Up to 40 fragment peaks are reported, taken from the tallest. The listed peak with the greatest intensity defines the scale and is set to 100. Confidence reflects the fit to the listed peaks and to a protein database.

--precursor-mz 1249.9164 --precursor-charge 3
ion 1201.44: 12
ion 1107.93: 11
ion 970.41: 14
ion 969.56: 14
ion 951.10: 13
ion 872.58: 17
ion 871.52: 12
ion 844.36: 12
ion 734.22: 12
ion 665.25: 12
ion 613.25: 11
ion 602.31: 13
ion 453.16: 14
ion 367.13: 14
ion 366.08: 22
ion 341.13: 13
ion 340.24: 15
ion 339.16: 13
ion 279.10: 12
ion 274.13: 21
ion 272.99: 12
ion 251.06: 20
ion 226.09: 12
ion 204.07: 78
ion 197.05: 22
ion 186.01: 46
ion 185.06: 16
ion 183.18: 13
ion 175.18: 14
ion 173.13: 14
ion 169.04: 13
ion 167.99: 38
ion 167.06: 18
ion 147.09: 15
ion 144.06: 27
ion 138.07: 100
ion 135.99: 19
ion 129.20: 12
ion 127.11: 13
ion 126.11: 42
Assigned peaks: -
Candidate sequences: unassigned

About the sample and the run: The sample was prepared from Mus musculus. Measured on Orbitrap Fusion Lumos. Expect fragment mass errors of up to 0.5 m/z.